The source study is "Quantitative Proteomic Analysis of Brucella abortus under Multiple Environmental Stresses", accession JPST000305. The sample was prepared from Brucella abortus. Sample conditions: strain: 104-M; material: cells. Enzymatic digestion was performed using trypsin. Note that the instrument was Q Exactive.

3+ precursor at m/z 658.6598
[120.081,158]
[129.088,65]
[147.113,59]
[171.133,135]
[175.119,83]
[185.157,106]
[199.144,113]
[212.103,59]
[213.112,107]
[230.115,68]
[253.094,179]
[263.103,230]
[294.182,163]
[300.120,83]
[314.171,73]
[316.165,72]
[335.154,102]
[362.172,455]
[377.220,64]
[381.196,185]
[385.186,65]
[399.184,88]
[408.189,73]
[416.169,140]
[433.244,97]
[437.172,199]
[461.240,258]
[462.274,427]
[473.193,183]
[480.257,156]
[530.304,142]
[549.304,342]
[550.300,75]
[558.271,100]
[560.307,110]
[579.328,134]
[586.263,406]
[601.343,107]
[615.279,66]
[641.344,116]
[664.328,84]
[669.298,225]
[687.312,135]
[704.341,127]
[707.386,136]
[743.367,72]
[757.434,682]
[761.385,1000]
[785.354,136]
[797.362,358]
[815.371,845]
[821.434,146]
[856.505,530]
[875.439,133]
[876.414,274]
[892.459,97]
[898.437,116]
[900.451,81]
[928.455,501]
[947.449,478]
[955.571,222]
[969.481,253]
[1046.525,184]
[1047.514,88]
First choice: DHYGITQIVADPDSPAFK - 0.99
Modifications: none
Theoretical neutral mass: 1972.9531 Da
Explained intensity: 53%
Backbone bonds with an ion: 13 of 17
Organism: Brucella abortus
Residues whose order the peaks leave open: D1-H2, Y3-I5, P15-A16
Ions assigned:
[120.081,158] (immonium F)
[129.088,65] (?)
[147.113,59] (y1)
[171.133,135] (?)
[175.119,83] (?)
[185.157,106] (?)
[199.144,113] (?)
[212.103,59] (internal TQ-H2O)
[213.112,107] (?)
[230.115,68] (internal TQ)
[253.094,179] (b2)
[263.103,230] (?)
[294.182,163] (y2)
[300.120,83] (internal PDS)
[314.171,73] (?)
[316.165,72] (internal PAF)
[335.154,102] (b6-H2O 2+)
[362.172,455] (?)
[377.220,64] (?)
[381.196,185] (y7 2+)
[385.186,65] (?)
[399.184,88] (b7-H2O 2+)
[408.189,73] (b7 2+)
[416.169,140] (?)
[433.244,97] (?)
[437.172,199] (?)
[461.240,258] (?)
[462.274,427] (y4)
[473.193,183] (?)
[480.257,156] (?)
[530.304,142] (?)
[549.304,342] (y5)
[550.300,75] (?)
[558.271,100] (a5)
[560.307,110] (?)
[579.328,134] (?)
[586.263,406] (b5)
[601.343,107] (?)
[615.279,66] (internal PDSPAF)
[641.344,116] (?)
[664.328,84] (y6)
[669.298,225] (b6-H2O)
[687.312,135] (b6)
[704.341,127] (?)
[707.386,136] (?)
[743.367,72] (y7-H2O)
[757.434,682] (?)
[761.385,1000] (y7)
[785.354,136] (?)
[797.362,358] (b7-H2O)
[815.371,845] (b7)
[821.434,146] (?)
[856.505,530] (?)
[875.439,133] (?)
[876.414,274] (y8)
[892.459,97] (?)
[898.437,116] (?)
[900.451,81] (?)
[928.455,501] (b8)
[947.449,478] (y9)
[955.571,222] (?)
[969.481,253] (?)
[1046.525,184] (y10)
[1047.514,88] (?)
Likely interfering peptide: FDVVVVGAGGAGLR/2 at m/z 658.87, with 175.12 [y1]; 263.10 [b2]; 362.17 [b3]; 461.24 [b4]; 530.30 [y6]; 560.31 [b5]; 601.34 [y7]; 757.43 [y9]; 856.51 [y10]; 955.57 [y11]